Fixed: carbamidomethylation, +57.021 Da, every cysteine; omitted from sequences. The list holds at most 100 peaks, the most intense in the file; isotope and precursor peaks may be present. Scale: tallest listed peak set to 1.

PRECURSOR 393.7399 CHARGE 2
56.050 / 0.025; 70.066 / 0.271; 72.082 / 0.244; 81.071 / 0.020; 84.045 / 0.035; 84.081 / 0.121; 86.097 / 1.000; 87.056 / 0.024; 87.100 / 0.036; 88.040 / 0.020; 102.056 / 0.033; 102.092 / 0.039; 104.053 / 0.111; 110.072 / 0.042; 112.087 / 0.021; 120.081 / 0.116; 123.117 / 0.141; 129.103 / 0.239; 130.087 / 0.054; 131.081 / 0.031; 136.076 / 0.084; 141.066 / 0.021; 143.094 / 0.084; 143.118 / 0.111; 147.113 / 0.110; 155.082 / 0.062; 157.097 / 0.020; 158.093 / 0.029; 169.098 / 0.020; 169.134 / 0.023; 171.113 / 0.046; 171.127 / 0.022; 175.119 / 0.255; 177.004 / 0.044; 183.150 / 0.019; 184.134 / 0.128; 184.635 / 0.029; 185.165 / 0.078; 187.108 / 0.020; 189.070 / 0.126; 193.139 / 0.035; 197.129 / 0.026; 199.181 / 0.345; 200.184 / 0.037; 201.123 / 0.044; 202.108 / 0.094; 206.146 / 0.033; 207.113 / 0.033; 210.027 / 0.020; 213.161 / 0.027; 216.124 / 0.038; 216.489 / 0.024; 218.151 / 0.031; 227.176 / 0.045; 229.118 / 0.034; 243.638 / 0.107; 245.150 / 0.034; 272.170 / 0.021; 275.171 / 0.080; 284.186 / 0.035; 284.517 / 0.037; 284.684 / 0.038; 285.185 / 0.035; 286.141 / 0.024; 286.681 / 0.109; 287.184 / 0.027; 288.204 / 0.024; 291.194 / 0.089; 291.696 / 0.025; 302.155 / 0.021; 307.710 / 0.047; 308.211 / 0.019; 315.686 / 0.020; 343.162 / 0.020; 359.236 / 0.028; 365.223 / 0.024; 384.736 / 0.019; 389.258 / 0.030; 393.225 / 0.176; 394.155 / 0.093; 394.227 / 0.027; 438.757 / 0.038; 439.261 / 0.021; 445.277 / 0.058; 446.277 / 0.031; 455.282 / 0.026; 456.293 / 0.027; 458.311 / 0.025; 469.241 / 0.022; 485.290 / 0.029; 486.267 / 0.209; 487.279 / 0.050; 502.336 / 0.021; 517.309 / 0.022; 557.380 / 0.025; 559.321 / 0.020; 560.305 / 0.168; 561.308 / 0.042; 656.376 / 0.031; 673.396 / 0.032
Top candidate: LIDGLGAK - very high
Elemental formula: C35H63N9O11
Calculated mass: 785.4647 Da
Bond coverage: 6 of 7
Protein match: glycerophosphodiester phosphodiesterase (Esi_0132_0008, D8LEK2)
Position in protein: 210-217
Protein's organism: Ectocarpus siliculosus
Observed mass: 785.465 Da
Assignments: 84.081 immonium K-17, 86.097 immonium L/I, 87.100 immonium L/I 13C, 88.040 immonium D, 129.103 y1-18, 130.087 y1-17, 147.113 y1, 199.181 a2, 200.184 a2 13C, 201.123 y2-17, 218.151 y2, 227.176 b2, 275.171 y3, 286.141 internal IDG, 343.162 internal DGLG, 384.736 p-18^2, 445.277 y5, 446.277 y5 13C, 560.305 y6, 561.308 y6 13C, 673.396 y7

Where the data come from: Species: Ectocarpus siliculosus. Recorded for this sample: strain: Ec32; material: histones from isolated nuclei; extract: acid-extracted histones, SDS-PAGE gel band, protease digest. Enzyme: trypsin. Fragment spectra were generated by HCD and measured on Q Exactive HF-X.